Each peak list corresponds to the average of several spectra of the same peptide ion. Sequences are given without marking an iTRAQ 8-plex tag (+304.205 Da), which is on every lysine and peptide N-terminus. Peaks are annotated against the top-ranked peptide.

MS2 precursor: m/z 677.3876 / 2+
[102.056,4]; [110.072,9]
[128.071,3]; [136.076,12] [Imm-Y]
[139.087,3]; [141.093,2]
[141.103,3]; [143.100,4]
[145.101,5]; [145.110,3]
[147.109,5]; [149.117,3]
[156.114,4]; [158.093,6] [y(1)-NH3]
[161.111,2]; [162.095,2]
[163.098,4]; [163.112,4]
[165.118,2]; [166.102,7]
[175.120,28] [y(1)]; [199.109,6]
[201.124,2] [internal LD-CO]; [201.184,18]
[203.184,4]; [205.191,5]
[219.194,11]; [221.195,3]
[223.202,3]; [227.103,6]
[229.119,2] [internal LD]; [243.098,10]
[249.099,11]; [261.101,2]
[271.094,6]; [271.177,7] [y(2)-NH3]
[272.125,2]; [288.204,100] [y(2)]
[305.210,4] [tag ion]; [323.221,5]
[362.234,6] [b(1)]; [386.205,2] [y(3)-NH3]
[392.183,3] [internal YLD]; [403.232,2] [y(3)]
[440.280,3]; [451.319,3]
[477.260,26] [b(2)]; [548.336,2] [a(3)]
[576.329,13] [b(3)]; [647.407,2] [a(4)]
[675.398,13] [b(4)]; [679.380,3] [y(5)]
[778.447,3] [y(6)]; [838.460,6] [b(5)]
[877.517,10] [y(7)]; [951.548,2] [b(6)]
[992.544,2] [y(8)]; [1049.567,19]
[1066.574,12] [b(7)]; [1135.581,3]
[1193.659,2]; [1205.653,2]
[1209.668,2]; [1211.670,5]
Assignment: GDVVYLDLR
How sure: confident, 99%
Runners-up: nothing close
Modifications: only the fixed ones
Elemental formula: C54[13C]7H100N15[15N]O18
Share of listed intensity explained: 57%
Bonds covered: 8 of 8
Source protein: Fumarate reductase flavoprotein subunit (frdA, P00363)

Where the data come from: This one is from Escherichia coli. For these spectra the fragmentation method was HCD.